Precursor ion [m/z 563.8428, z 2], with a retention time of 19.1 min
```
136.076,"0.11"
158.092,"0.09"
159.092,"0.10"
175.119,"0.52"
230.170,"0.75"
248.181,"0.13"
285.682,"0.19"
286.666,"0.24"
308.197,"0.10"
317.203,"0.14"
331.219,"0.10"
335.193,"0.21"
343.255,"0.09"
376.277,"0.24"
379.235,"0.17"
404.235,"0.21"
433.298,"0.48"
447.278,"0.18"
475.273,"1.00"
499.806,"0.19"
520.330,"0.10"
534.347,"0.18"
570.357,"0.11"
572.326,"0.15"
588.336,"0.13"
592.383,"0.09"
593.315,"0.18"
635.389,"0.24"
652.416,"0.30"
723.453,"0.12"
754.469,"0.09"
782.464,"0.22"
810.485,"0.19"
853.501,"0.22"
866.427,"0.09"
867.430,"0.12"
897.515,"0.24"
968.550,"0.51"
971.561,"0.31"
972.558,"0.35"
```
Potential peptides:
  [TMT6plex]-SSAPPLAVR 99%
PTMs: a TMT 6/10/11-plex tag on the N-terminus
Monoisotopic mass: 1125.6709 Da
Precursor mass error: +0.1 ppm
Explained intensity: 51%
From protein: Proline rich 36 (Prr36, D3ZUH5)
Protein's organism: Rattus norvegicus
Neutral mass: 1125.671 Da
Stretches of unproven order: P5-L6
Matched peaks:
```
136.076,"0.11" [none]
158.092,"0.09" [y1-NH3]
159.092,"0.10" [none]
175.119,"0.52" [y1]
230.170,"0.75" [intact tag]
248.181,"0.13" [none]
285.682,"0.19" [none]
286.666,"0.24" [none]
308.197,"0.10" [int(PPL)]
317.203,"0.14" [b1]
331.219,"0.10" [none]
335.193,"0.21" [none]
343.255,"0.09" [none]
376.277,"0.24" [none]
379.235,"0.17" [int(APPL)]
404.235,"0.21" [b2]
433.298,"0.48" [none]
447.278,"0.18" [a3]
475.273,"1.00" [b3]
499.806,"0.19" [none]
520.330,"0.10" [none]
534.347,"0.18" [none]
570.357,"0.11" [none]
572.326,"0.15" [b4]
588.336,"0.13" [none]
592.383,"0.09" [none]
593.315,"0.18" [none]
635.389,"0.24" [y6-NH3]
652.416,"0.30" [y6]
723.453,"0.12" [y7]
754.469,"0.09" [a6]
782.464,"0.22" [b6]
810.485,"0.19" [y8]
853.501,"0.22" [b7]
866.427,"0.09" [none]
867.430,"0.12" [none]
897.515,"0.24" [none]
968.550,"0.51" [none]
971.561,"0.31" [none]
972.558,"0.35" [none]
```

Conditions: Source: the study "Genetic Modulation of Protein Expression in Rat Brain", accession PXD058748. Sample species: Rattus norvegicus. Conditions of this sample: material: whole brain. Protease used: trypsin. Measured on Orbitrap Fusion (HCD).